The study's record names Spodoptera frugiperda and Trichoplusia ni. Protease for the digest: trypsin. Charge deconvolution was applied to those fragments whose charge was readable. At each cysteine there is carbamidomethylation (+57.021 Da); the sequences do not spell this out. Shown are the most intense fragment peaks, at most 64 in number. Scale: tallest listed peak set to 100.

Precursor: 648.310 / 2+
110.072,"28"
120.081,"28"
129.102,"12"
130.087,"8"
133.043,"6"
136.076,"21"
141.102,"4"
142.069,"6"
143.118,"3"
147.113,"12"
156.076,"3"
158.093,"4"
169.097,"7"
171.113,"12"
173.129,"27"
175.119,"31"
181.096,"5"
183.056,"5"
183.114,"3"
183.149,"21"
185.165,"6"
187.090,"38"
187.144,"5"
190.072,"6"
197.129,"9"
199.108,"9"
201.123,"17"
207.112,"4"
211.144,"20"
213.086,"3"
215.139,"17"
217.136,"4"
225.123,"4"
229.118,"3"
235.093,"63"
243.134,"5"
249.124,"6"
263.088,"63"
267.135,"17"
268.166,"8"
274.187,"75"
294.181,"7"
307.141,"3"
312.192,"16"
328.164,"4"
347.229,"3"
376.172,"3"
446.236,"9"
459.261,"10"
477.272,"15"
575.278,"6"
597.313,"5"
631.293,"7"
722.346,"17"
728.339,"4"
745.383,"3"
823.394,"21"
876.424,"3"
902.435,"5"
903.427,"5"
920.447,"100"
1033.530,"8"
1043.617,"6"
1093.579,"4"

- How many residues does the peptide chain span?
  Peptide length = 11 residues.

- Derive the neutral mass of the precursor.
  1294.605 Da, i.e. (m/z − 1.00728) × 2.

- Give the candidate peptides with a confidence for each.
  #1 MMIPTFEGDVR - 99%

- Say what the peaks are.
  120.081: Imm-F
158.093: y1-17
171.113: internal-PT-28
175.119: y1
181.096: internal-PT-18
183.149: internal-IP-28
199.108: internal-PT
211.144: internal-IP
235.093: a2
249.124: internal-TF
263.088: b2
274.187: y2
294.181: internal-IPT-18
312.192: internal-IPT
376.172: b3
446.236: y4
459.261: internal-IPTF
575.278: y5
722.346: y6
823.394: y7
902.435: y8-18
903.427: y8-17
920.447: y8
1033.530: y9

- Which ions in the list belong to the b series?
  b2 and b3.

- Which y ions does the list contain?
  y1, y2, y4, y5, y6, y7, y8 and y9.

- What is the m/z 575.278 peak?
  The peak at m/z 575.278 is y5: the last 5 residues (EGDVR), charge 1+.

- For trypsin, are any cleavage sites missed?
  Count: 0.